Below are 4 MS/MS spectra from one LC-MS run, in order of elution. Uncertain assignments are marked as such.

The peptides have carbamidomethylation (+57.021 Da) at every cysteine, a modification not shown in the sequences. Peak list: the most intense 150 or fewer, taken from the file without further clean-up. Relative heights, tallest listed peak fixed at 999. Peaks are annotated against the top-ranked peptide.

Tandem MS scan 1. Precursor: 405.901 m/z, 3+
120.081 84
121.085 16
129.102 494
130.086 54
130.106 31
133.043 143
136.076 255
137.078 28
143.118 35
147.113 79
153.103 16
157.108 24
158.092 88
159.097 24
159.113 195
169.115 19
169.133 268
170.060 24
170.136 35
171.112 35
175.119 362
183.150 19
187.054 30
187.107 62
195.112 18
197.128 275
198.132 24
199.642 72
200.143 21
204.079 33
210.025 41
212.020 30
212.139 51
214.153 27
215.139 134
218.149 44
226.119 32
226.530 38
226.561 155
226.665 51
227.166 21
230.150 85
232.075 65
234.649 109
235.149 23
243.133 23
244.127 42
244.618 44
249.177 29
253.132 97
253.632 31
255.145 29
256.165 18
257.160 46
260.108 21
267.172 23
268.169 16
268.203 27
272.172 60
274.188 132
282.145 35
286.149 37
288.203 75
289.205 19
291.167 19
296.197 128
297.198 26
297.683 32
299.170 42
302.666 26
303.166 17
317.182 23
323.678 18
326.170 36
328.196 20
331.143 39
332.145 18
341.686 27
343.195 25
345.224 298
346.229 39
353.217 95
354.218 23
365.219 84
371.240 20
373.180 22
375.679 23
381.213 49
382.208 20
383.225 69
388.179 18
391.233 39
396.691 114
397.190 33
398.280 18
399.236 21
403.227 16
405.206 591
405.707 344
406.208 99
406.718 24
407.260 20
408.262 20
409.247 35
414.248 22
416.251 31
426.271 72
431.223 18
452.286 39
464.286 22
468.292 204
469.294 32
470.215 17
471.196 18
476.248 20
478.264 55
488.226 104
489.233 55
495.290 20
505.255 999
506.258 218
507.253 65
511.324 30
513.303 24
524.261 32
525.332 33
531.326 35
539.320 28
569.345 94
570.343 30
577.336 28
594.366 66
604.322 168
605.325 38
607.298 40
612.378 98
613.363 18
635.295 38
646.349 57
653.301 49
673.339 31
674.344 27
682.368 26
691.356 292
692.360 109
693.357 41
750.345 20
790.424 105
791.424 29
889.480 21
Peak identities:
- 133.043: C(cam) immonium
- 157.108: y1-H2O
- 158.092: y1-NH3
- 159.097: y1-NH3 M+1
- 175.119: y1
- 212.139: b2-H2O
- 230.150: b2
- 244.618: y4-NH3 2+
- 253.132: y4 2+
- 253.632: y4 2+ M+1
- 257.160: y2-NH3
- 274.188: y2
- 296.197: int PVV
- 297.198: int PVV M+1
- 297.683: b6-H2O 2+
- 302.666: y5 2+
- 303.166: y5 2+ M+1
- 328.196: y3-NH3
- 331.143: int VCA
- 332.145: int VCA M+1
- 345.224: y3
- 346.229: y3 M+1
- 409.247: b4-NH3
- 426.271: b4
- 488.226: y4-NH3
- 489.233: y4-NH3 M+1
- 505.255: y4
- 506.258: y4 M+1
- 594.366: b6-H2O
- 604.322: y5
- 605.325: y5 M+1
- 612.378: b6
- 673.339: y6-H2O
- 674.344: y6-H2O M+1
- 691.356: y6
- 692.360: y6 M+1
- 790.424: y7
- 791.424: y7 M+1
Possible identities:
1. TKPVVSVCAVR | firm, 98%
Matched intensity: 39%; From protein: GTPase (Ferpe_0985, H9UC52); Order not fixed by the main ion series: T1-K2, P3-V4

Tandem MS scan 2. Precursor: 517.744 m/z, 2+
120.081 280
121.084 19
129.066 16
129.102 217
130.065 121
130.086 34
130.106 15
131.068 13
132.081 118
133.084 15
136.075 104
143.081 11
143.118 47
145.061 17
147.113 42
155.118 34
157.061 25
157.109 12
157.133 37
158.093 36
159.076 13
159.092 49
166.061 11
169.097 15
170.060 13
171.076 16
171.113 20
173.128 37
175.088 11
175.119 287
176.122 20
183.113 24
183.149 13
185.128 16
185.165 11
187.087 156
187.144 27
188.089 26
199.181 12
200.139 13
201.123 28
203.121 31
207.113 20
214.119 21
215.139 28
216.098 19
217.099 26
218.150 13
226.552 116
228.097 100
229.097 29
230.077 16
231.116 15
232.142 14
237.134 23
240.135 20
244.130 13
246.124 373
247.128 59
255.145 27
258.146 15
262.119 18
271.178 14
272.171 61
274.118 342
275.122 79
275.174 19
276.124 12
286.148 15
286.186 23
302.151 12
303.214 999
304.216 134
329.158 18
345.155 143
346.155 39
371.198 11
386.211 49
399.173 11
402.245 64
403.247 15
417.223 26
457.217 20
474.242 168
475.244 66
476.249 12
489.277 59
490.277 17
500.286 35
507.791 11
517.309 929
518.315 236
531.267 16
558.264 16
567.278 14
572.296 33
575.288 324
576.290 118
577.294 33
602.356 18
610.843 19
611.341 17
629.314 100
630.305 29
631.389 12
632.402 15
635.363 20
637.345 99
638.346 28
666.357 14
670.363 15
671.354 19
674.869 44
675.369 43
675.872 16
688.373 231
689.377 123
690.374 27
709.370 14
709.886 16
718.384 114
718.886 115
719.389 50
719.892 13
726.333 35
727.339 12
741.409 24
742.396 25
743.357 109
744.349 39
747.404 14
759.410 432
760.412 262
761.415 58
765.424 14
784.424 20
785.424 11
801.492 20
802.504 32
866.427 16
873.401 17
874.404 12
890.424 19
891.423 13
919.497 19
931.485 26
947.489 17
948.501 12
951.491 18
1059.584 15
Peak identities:
- 120.081: F immonium
- 121.084: F immonium M+1
- 145.061: b2
- 157.109: y1-H2O
- 158.093: y1-NH3
- 159.092: W immonium
- 175.119: y1
- 176.122: y1 M+1
- 255.145: y2-NH3
- 272.171: y2
- 274.118: b3-H2O
- 275.122: b3-H2O M+1
- 276.124: b3-H2O M+2
- 386.211: y3
- 572.296: y4
- 629.314: y5
- 726.333: y6-NH3
- 727.339: y6-NH3 M+1
- 743.357: y6
- 873.401: y7-NH3
- 874.404: y7-NH3 M+1
- 890.424: y7
- 891.423: y7 M+1
Possible identities:
1. GSFNGWNPR | firm, 99%
Matched intensity: 17%; From protein: 1,4-alpha-glucan branching enzyme (Ferpe_1453, H9UDC9); Order not fixed by the main ion series: G1-S2

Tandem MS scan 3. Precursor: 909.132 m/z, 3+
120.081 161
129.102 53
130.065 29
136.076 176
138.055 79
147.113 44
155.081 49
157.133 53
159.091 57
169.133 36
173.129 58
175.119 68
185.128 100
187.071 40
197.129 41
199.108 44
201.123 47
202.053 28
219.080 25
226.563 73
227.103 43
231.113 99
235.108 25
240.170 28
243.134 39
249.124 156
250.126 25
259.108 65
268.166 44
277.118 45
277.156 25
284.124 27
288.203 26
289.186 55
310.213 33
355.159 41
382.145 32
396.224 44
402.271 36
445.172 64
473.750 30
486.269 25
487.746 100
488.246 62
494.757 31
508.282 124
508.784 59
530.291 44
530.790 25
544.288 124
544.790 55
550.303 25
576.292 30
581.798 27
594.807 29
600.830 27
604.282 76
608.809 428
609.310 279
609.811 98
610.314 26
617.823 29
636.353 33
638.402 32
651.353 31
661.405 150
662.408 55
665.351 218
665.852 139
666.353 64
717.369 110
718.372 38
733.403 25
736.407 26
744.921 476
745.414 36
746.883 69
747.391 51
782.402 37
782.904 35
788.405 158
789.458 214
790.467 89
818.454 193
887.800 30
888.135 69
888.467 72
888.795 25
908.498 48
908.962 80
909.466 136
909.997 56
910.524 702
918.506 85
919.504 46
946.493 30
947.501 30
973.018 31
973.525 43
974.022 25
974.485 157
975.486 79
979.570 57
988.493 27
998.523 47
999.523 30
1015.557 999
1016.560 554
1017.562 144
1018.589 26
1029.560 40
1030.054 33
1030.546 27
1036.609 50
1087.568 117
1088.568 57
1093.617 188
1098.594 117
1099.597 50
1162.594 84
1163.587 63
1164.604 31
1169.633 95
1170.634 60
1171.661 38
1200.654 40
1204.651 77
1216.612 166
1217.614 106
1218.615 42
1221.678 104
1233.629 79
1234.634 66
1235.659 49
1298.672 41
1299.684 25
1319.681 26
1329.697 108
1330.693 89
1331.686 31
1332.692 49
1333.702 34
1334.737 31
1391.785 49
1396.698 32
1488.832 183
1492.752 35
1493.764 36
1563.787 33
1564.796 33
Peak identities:
- 136.076: Y immonium
- 157.133: int IA-CO
- 159.091: W immonium
- 173.129: a2
- 175.119: y1
- 185.128: int IA
- 187.071: int EG
- 199.108: int PE-CO
- 201.123: b2
- 219.080: int AM(ox)
- 227.103: int PE
- 235.108: int YA
- 243.134: int IE
- 277.156: int LY
- 284.124: int PEG
- 288.203: y2
- 355.159: int PEGA
- 382.145: int YAM(ox)
- 445.172: int AM(ox)PE
- 487.746: b8 2+
- 488.246: b8 2+ M+1
- 508.282: y9 2+
- 508.784: y9 2+ M+1
- 544.288: b9 2+
- 544.790: b9 2+ M+1
- 576.292: a5
- 581.798: y10 2+
- 604.282: b5
- 608.809: b10 2+
- 609.310: b10 2+ M+1
- 609.811: b10 2+ M+2
- 610.314: b10 2+ M+3
- 661.405: y5
- 662.408: y5 M+1
- 665.351: b11 2+
- 665.852: b11 2+ M+1
- 666.353: b11 2+ M+2
- 717.369: b6
- 718.372: b6 M+1
- 746.883: b12 2+
- 747.391: b12 2+ M+1
- 782.402: b13 2+
- 782.904: b13 2+ M+1
- 788.405: b7
- 789.458: y7
- 790.467: y7 M+1
- 887.800: precursor-CH4SO 3+
- 888.135: precursor-CH4SO 3+ M+1
- 888.467: precursor-CH4SO 3+ M+2
- 888.795: precursor-CH4SO 3+ M+3
- 918.506: y8
- 919.504: y8 M+1
- 946.493: a8
- 947.501: a8 M+1
- 974.485: b8
- 975.486: b8 M+1
- 998.523: y9-NH3
- 999.523: y9-NH3 M+1
- 1015.557: y9
- 1016.560: y9 M+1
- 1017.562: y9 M+2
- 1087.568: b9
- 1088.568: b9 M+1
- 1098.594: y10-CH4SO
- 1099.597: y10-CH4SO M+1
- 1162.594: y10
- 1163.587: y10 M+1
- 1169.633: y11-CH4SO
- 1170.634: y11-CH4SO M+1
- 1216.612: b10
- 1217.614: b10 M+1
- 1218.615: b10 M+2
- 1233.629: y11
- 1234.634: y11 M+1
- 1329.697: b11
- 1330.693: b11 M+1
- 1331.686: b11 M+2
- 1332.692: y12-CH4SO
- 1333.702: y12-CH4SO M+1
- 1396.698: y12
- 1492.752: b12
- 1493.764: b12 M+1
- 1563.787: b13
- 1564.796: b13 M+1
Possible identities:
1. TVEHHIAWIELYAM(ox)PEGAPYILR | firm, 99%
Matched intensity: 63%; From protein: Desulfoferrodoxin ferrous iron-binding domain protein (Ferpe_0521, H9UAW6); Order not fixed by the main ion series: T1-V2, E3-H5, G17-A18, P19-I21

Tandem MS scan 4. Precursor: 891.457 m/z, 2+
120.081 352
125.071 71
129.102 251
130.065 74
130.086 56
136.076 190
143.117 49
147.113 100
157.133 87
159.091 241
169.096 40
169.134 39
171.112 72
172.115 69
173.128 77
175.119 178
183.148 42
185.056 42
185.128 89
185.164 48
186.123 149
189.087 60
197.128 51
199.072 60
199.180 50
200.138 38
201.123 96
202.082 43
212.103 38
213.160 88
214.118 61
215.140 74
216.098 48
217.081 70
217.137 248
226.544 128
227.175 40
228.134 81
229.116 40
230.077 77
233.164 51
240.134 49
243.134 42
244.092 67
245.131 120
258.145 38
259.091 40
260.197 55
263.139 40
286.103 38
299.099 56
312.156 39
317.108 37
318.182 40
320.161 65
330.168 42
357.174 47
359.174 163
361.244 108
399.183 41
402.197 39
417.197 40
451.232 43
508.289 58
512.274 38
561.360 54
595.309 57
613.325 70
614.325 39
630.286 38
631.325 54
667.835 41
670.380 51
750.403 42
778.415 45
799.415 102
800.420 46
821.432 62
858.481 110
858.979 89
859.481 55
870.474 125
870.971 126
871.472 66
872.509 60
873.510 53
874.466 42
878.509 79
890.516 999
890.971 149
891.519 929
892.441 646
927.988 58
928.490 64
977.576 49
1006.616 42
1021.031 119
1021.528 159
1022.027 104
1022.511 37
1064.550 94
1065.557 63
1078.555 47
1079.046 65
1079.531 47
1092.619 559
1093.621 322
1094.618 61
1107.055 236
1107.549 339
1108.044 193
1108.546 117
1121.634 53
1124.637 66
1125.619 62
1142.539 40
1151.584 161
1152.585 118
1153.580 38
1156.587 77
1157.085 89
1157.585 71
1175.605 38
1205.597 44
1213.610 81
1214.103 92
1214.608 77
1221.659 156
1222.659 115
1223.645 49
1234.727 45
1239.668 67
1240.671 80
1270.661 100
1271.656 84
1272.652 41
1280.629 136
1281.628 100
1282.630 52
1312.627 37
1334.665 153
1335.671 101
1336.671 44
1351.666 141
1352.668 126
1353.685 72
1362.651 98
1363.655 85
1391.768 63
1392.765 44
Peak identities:
- 120.081: F immonium
- 136.076: Y immonium
- 175.119: y1
- 189.087: a2
- 199.072: b2-H2O
- 217.081: b2
- 240.134: int SGL-H2O
- 258.145: int SGL
- 286.103: b3-H2O
- 359.174: int PNF
- 508.289: y4
- 1092.619: y9
- 1093.621: y9 M+1
- 1094.618: y9 M+2
- 1221.659: y10
- 1222.659: y10 M+1
- 1391.768: y12
- 1392.765: y12 M+1
Possible identities:
1. DTSSGLEPNFLLAYVR | fair, 75%

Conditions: Source species: Fervidobacterium pennivorans DSM 9078. Conditions of this sample: strain: DSM 9078; genome: CP003260. Enzyme used for proteolysis: trypsin. MS instrument: Orbitrap Exploris 480.